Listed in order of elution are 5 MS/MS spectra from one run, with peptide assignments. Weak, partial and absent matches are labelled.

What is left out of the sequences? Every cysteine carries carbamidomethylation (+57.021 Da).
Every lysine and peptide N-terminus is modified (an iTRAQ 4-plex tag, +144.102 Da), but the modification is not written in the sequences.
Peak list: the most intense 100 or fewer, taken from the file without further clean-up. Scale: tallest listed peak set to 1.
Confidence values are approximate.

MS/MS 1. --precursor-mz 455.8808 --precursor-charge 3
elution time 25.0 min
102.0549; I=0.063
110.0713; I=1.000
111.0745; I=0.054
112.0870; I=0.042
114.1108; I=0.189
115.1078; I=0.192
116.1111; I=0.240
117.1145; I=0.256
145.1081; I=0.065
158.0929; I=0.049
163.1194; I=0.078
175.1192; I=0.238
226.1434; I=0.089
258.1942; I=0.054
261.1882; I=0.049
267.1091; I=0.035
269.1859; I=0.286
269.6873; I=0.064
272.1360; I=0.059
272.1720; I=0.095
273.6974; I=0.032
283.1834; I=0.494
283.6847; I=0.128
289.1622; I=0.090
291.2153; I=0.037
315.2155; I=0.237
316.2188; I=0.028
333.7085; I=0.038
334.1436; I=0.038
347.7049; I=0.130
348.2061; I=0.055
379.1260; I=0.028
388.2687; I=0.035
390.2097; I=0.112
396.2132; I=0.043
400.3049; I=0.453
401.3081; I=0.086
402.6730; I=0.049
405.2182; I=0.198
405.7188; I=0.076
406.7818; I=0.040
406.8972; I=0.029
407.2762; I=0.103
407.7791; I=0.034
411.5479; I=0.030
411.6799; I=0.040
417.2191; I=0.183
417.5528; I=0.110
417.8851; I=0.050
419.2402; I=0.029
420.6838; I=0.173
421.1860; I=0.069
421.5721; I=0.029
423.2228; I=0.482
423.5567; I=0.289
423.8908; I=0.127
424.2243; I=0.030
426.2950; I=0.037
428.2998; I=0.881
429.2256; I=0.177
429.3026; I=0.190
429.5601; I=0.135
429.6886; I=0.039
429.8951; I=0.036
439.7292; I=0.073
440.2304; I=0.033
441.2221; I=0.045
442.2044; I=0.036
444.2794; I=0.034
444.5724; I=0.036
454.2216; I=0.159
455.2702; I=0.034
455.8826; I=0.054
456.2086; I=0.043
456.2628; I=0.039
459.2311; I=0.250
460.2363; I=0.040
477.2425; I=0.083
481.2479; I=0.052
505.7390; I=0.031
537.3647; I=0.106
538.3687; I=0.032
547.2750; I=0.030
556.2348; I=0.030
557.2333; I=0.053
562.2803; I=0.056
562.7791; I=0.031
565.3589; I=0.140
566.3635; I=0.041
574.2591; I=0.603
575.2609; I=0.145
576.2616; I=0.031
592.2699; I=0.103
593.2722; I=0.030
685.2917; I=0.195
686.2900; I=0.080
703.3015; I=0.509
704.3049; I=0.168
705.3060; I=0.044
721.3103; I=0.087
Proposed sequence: LGIHEDS[Phospho]TNR
Probability correct: 98%
Chemical formula: C50[13C]3H89N17[15N]O22P
Protein match: Heat shock protein HSP 90-beta (HSP90AB1, P08238)
Observed mass: 1364.621 Da
Annotated peaks: 102.0549 (E immonium), 110.0713 (H immonium), 111.0745 (H immonium isotope), 112.0870 (R-NH3 immonium), 114.1108 (tag reporter), 115.1078 (tag reporter), 116.1111 (tag reporter), 117.1145 (tag reporter), 145.1081 (intact tag), 158.0929 (y1-NH3), 175.1192 (y1), 258.1942 (b1), 267.1091 (int. HE), 272.1360 (y2-NH3), 283.1834 (b4 2+), 283.6847 (b4 2+ isotope), 289.1622 (y2), 315.2155 (b2), 316.2188 (b2 isotope), 347.7049 (b5 2+), 348.2061 (b5 2+ isotope), 390.2097 (y3), 396.2132 (b6-H2O 2+), 400.3049 (a3), 401.3081 (a3 isotope), 405.2182 (b6 2+), 405.7188 (b6 2+ isotope), 420.6838 (y7-H3PO4 2+), 421.1860 (y7-H3PO4 2+ isotope), 423.2228 (prec-H3PO4 3+), 423.5567 (prec-H3PO4 3+ isotope), 423.8908 (prec-H3PO4 3+ 2nd isotope), 424.2243 (prec-H3PO4 3+ 3rd isotope), 428.2998 (b3), 429.3026 (b3 isotope), 439.7292 (b7-H3PO4 2+), 440.2304 (b7-H3PO4 2+ isotope), 455.8826 (prec 3+), 459.2311 (y4-H3PO4), 460.2363 (y4-H3PO4 isotope), 505.7390 (y9-H3PO4 2+), 537.3647 (a4), 538.3687 (a4 isotope), 547.2750 (b9-H3PO4 2+), 565.3589 (b4), 566.3635 (b4 isotope), 574.2591 (y5-H3PO4), 575.2609 (y5-H3PO4 isotope), 576.2616 (y5-H3PO4 2nd isotope), 703.3015 (y6-H3PO4), 704.3049 (y6-H3PO4 isotope), 705.3060 (y6-H3PO4 2nd isotope)

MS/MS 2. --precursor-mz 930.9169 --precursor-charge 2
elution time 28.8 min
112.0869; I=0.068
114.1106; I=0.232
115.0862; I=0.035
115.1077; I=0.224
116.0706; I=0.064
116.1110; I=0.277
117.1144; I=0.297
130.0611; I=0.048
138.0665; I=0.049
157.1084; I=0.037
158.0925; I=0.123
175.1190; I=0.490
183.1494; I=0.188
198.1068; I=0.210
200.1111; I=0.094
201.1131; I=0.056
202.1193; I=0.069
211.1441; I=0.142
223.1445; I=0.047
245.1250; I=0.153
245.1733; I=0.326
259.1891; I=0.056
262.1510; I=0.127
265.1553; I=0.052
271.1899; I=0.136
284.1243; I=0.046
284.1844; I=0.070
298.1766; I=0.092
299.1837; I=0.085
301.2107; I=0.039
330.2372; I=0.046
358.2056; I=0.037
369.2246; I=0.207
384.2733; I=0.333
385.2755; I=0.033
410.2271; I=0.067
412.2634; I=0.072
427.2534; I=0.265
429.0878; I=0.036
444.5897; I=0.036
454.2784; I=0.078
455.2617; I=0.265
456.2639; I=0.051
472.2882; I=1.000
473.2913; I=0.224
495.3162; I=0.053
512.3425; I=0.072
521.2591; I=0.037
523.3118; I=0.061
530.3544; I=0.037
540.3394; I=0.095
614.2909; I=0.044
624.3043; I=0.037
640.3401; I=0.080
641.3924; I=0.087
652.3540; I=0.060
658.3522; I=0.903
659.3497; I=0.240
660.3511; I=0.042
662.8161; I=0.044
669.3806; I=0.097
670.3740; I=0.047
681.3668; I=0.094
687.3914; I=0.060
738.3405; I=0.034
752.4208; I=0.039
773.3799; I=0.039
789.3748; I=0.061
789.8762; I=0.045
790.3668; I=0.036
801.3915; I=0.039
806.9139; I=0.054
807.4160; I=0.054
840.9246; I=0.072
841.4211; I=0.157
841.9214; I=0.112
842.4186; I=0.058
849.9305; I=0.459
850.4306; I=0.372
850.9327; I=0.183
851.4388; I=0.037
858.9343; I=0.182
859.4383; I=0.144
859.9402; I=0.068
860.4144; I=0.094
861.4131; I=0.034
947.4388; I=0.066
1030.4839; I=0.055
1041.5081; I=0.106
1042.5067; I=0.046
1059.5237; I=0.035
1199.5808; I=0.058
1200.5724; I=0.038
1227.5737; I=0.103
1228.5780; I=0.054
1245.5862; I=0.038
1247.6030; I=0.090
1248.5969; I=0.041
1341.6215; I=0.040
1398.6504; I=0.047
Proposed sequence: RGS[Phospho]LEM[Oxidation]SSDGEPLSR
Probability correct: 70%
Next best: RGSLEM[Oxidation]S[Phospho]SDGEPLSR (20%)
Protein match: Zinc finger protein AEBP2 (AEBP2, Q6ZN18)
Observed mass: 1859.819 Da
Annotated peaks (first sequence): 112.0869 (R-NH3 immonium), 114.1106 (tag reporter), 115.1077 (tag reporter), 116.1110 (tag reporter), 117.1144 (tag reporter), 157.1084 (y1-H2O), 158.0925 (y1-NH3), 175.1190 (y1), 183.1494 (int. PL-CO), 211.1441 (int. PL), 245.1250 (y2-NH3), 262.1510 (y2), 284.1243 (int. GEP), 298.1766 (int. PLS), 301.2107 (b1), 330.2372 (a2), 358.2056 (y3-NH3), 427.2534 (b3-H3PO4), 454.2784 (y4-H2O), 455.2617 (y4-NH3), 456.2639 (y4-NH3 isotope), 472.2882 (y4), 473.2913 (y4 isotope), 540.3394 (b4-H3PO4), 640.3401 (y6-H2O), 658.3522 (y6), 659.3497 (y6 isotope), 660.3511 (y6 2nd isotope), 669.3806 (b5-H3PO4), 670.3740 (b5-H3PO4 isotope), 773.3799 (y7), 860.4144 (y8), 861.4131 (y8 isotope), 947.4388 (y9), 1030.4839 (y10-CH4SO)

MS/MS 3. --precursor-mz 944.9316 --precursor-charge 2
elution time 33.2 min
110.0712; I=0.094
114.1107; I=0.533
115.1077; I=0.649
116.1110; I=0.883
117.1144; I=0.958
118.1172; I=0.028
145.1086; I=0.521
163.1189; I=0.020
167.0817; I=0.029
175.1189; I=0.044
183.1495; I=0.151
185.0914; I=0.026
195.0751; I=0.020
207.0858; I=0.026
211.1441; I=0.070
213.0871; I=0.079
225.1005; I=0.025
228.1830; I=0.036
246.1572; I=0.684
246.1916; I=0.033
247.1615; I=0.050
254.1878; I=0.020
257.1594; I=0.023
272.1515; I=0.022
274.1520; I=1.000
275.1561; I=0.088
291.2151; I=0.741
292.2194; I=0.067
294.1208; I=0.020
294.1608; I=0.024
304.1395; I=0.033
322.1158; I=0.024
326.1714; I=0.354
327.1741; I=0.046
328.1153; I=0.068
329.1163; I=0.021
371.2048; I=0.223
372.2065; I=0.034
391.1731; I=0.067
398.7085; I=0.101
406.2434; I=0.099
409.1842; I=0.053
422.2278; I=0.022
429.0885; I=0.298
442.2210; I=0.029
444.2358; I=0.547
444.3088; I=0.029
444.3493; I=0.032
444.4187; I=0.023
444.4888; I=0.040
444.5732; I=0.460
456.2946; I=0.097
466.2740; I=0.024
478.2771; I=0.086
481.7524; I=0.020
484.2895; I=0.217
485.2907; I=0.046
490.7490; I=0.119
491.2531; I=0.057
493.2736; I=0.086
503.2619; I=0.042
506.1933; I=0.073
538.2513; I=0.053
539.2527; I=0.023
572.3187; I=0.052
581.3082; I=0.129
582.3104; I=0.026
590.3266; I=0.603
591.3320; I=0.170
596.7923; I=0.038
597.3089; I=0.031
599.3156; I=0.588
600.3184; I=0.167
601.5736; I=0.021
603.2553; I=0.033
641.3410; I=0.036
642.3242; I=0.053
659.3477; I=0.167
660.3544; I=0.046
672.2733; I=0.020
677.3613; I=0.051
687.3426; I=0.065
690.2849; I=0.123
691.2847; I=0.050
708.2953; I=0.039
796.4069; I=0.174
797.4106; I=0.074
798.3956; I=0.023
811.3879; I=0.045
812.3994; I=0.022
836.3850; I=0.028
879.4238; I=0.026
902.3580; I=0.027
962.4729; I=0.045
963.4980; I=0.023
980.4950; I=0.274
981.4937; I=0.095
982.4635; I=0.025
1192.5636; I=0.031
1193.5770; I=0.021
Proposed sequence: EPLDPDPSHS[Phospho]PSDK
Probability correct: 90%
Next best: EPLDPDPS[Phospho]HSPSDK (5%)
Chemical formula: C72[13C]6H122N19[15N]2O31P
Protein match: Torsin-1A-interacting protein 2 (TOR1AIP2, Q8NFQ8)
Observed mass: 1887.849 Da
Annotated peaks (first sequence): 110.0712 (H immonium), 114.1107 (tag reporter), 115.1077 (tag reporter), 116.1110 (tag reporter), 117.1144 (tag reporter), 118.1172 (tag reporter isotope), 145.1086 (intact tag), 167.0817 (int. PS-H2O), 183.1495 (int. PL-CO), 185.0914 (int. PS), 207.0858 (int. SH-H2O), 211.1441 (int. PL), 213.0871 (int. DP), 225.1005 (int. SH), 246.1572 (a1), 247.1615 (a1 isotope), 274.1520 (b1), 275.1561 (b1 isotope), 291.2151 (y1), 292.2194 (y1 isotope), 326.1714 (int. PLD), 327.1741 (int. PLD isotope), 328.1153 (int. DPD), 329.1163 (int. DPD isotope), 371.2048 (b2), 372.2065 (b2 isotope), 406.2434 (y2), 442.2210 (y7-H3PO4 2+), 456.2946 (a3), 466.2740 (b3-H2O), 484.2895 (b3), 485.2907 (b3 isotope), 490.7490 (y8-H3PO4 2+), 491.2531 (y8-H3PO4 2+ isotope), 493.2736 (y3), 538.2513 (int. PLDPD), 539.2527 (int. PLDPD isotope), 572.3187 (y4-H2O), 581.3082 (b4-H2O), 582.3104 (b4-H2O isotope), 590.3266 (y4), 591.3320 (y4 isotope), 596.7923 (y10-H3PO4 2+), 599.3156 (b4), 600.3184 (b4 isotope), 659.3477 (y5-H3PO4), 660.3544 (y5-H3PO4 isotope), 796.4069 (y6-H3PO4), 797.4106 (y6-H3PO4 isotope), 811.3879 (b6), 812.3994 (b6 isotope), 980.4950 (y8-H3PO4), 981.4937 (y8-H3PO4 isotope), 1192.5636 (y10-H3PO4), 1193.5770 (y10-H3PO4 isotope)

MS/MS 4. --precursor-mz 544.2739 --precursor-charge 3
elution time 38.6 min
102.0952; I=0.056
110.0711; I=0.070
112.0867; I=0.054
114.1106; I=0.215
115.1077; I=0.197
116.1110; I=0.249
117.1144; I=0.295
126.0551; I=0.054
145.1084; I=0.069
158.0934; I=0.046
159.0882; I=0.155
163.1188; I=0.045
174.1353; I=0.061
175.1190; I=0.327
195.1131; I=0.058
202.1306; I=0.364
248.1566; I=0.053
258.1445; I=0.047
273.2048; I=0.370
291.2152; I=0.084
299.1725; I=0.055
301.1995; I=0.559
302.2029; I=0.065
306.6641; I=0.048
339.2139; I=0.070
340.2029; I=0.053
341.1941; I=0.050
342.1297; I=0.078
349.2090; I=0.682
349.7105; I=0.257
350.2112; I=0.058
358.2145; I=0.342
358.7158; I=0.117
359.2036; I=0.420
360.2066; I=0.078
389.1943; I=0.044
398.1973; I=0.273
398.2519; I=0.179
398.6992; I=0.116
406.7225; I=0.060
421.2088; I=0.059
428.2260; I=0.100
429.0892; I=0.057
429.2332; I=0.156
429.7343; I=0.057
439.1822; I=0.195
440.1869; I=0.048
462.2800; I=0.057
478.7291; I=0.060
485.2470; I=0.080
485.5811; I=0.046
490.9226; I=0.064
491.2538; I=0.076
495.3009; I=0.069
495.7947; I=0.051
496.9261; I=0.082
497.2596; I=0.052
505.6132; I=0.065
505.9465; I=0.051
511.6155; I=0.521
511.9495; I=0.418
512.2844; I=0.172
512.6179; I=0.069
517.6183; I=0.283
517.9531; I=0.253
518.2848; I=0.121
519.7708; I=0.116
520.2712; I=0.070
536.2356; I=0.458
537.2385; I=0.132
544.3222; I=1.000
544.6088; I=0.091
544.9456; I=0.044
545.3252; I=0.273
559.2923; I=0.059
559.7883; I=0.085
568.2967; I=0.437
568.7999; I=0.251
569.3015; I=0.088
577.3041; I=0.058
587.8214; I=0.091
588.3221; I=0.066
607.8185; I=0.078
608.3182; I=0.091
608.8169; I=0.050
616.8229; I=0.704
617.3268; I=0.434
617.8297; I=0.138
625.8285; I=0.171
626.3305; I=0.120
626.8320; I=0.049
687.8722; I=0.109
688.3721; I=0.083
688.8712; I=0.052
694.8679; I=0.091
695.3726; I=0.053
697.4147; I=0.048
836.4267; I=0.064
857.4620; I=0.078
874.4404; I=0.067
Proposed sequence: GVPPPEDLRS[Phospho]PSR
Probability correct: 98%
Chemical formula: C64[13C]3H112N20[15N]O24P
Protein match: Pleckstrin homology domain-containing family A member 6 (PLEKHA6, Q9Y2H5)
Observed mass: 1629.800 Da
Annotated peaks: 112.0867 (R-NH3 immonium), 114.1106 (tag reporter), 115.1077 (tag reporter), 116.1110 (tag reporter), 117.1144 (tag reporter), 145.1084 (intact tag), 158.0934 (y1-NH3), 174.1353 (a1), 175.1190 (y1), 195.1131 (int. PP), 202.1306 (b1), 273.2048 (a2), 301.1995 (b2), 302.2029 (b2 isotope), 341.1941 (y3-H2O), 342.1297 (int. PED), 349.2090 (y6-H3PO4 2+), 349.7105 (y6-H3PO4 2+ isotope), 350.2112 (y6-H3PO4 2+ 2nd isotope), 359.2036 (y3), 360.2066 (y3 isotope), 389.1943 (y6-H2O 2+), 398.1973 (y6 2+), 398.2519 (b3), 398.6992 (y6 2+ isotope), 406.7225 (y7-H3PO4 2+), 421.2088 (int. PPPE), 428.2260 (y4-H3PO4), 439.1822 (int. PPED), 440.1869 (int. PPED isotope), 495.3009 (b4), 511.6155 (prec-H3PO4 3+), 511.9495 (prec-H3PO4 3+ isotope), 512.2844 (prec-H3PO4 3+ 2nd isotope), 512.6179 (prec-H3PO4 3+ 3rd isotope), 519.7708 (y9-H3PO4 2+), 520.2712 (y9-H3PO4 2+ isotope), 536.2356 (int. PPPED), 537.2385 (int. PPPED isotope), 568.2967 (y10-H3PO4 2+), 568.7999 (y10-H3PO4 2+ isotope), 569.3015 (y10-H3PO4 2+ 2nd isotope), 587.8214 (b10-H3PO4 2+), 588.3221 (b10-H3PO4 2+ isotope), 616.8229 (y11-H3PO4 2+), 617.3268 (y11-H3PO4 2+ isotope), 617.8297 (y11-H3PO4 2+ 2nd isotope), 697.4147 (y6-H3PO4), 836.4267 (b7)

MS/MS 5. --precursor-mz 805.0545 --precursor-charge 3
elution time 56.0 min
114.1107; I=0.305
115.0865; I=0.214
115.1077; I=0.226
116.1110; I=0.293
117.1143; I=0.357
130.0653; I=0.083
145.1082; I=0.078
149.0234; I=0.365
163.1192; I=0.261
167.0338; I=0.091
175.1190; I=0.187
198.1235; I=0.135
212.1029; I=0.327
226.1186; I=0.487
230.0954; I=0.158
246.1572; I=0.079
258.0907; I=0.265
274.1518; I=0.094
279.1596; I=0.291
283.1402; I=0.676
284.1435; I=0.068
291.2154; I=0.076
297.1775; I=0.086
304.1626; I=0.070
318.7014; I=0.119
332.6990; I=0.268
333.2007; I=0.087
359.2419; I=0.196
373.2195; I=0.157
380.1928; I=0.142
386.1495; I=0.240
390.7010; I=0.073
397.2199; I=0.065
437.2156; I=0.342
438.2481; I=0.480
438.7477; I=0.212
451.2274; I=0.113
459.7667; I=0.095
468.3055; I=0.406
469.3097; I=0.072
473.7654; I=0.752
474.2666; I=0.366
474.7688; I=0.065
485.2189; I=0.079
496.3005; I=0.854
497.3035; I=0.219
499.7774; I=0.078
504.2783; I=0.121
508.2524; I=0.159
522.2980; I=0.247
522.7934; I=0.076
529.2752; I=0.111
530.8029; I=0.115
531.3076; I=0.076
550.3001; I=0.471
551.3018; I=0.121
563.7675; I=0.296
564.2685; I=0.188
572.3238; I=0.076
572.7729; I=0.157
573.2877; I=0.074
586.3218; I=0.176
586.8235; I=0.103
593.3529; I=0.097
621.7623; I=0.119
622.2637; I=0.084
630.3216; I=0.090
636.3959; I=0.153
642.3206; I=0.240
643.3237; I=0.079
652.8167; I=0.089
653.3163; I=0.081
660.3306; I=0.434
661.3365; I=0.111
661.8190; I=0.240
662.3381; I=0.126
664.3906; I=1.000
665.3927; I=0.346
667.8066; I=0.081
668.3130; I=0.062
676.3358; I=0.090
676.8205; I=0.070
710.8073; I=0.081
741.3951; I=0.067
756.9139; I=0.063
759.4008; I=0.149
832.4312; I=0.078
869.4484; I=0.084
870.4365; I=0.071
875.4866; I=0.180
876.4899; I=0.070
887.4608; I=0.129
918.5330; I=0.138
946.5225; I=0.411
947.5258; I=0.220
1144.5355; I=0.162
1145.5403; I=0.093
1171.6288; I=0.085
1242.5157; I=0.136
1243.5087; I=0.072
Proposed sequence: TLHPAPNAPQPCQVSS[Phospho]LSER
Probability correct: 85%
Next best: TLHPAPNAPQPCQVS[Phospho]SLSER (10%); TLHPAPNAPQPCQVSSLS[Phospho]ER (5%)
Chemical formula: C96[13C]3H162N30[15N]O35PS
Protein match: 1-phosphatidylinositol 4,5-bisphosphate phosphodiesterase delta-3 (PLCD3, Q8N3E9)
Observed mass: 2412.142 Da
Annotated peaks (first sequence): 114.1107 (tag reporter), 115.1077 (tag reporter), 116.1110 (tag reporter), 117.1143 (tag reporter), 145.1082 (intact tag), 175.1190 (y1), 198.1235 (int. PQ-CO), 212.1029 (int. PN), 226.1186 (int. PQ), 230.0954 (int. PC-CO), 246.1572 (b1), 258.0907 (int. PC), 283.1402 (int. APN), 284.1435 (int. APN isotope), 297.1775 (b4 2+), 304.1626 (y2), 332.6990 (b5 2+), 333.2007 (b5 2+ isotope), 359.2419 (b2), 380.1928 (int. PAPN), 386.1495 (int. QPC), 438.2481 (b7 2+), 438.7477 (b7 2+ isotope), 451.2274 (int. PAPNA), 468.3055 (a3), 469.3097 (a3 isotope), 473.7654 (b8 2+), 474.2666 (b8 2+ isotope), 474.7688 (b8 2+ 2nd isotope), 485.2189 (int. PCQV), 496.3005 (b3), 497.3035 (b3 isotope), 504.2783 (y4), 508.2524 (int. PNAPQ), 572.7729 (y10-H3PO4 2+), 586.3218 (b10 2+), 586.8235 (b10 2+ isotope), 593.3529 (b4), 621.7623 (y10 2+), 622.2637 (y10 2+ isotope), 636.3959 (a5), 660.3306 (y6-H3PO4), 661.3365 (y6-H3PO4 isotope), 664.3906 (b5), 665.3927 (b5 isotope), 759.4008 (y7-H3PO4), 875.4866 (b7), 876.4899 (b7 isotope), 887.4608 (y8-H3PO4), 918.5330 (a8), 946.5225 (b8), 947.5258 (b8 isotope), 1144.5355 (y10-H3PO4), 1145.5403 (y10-H3PO4 isotope), 1171.6288 (b10), 1242.5157 (y10), 1243.5087 (y10 isotope)

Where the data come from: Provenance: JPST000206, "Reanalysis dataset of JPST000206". The material is from Homo sapiens. The sample: strain: HCT116; material: cells; extract: IMAC phosphopeptide enrichment; itraq mix: metastatic clone (116, 117) and non-metastatic parent clone (114, 115). Proteolytic enzyme: trypsin. Spectra were acquired on LTQ Orbitrap Velos.